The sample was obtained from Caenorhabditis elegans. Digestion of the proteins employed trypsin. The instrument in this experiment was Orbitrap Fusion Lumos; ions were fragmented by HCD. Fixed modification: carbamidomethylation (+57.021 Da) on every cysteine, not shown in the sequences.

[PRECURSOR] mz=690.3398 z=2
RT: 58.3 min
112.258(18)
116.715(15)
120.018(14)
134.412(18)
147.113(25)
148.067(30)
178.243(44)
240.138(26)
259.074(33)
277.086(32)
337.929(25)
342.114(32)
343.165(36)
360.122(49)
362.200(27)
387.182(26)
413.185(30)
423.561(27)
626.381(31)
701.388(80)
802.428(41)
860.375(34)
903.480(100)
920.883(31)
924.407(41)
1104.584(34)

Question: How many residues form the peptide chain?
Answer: Number of residues: 12.

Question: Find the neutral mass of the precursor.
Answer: 1378.665 Da, found by subtracting 1.00728 from the m/z and multiplying the difference by 2.

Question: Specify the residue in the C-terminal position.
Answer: That is lysine (K).

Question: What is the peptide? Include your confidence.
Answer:
1. EM[Oxidation]TVTTPEINTK | 99%

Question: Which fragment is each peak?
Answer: 147.113 y1 | 362.200 y3 | 701.388 y6 | 802.428 y7 | 903.480 y8 | 277.086 b2 | 259.074 b2-H2O | 360.122 b3-H2O

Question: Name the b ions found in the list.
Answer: b2.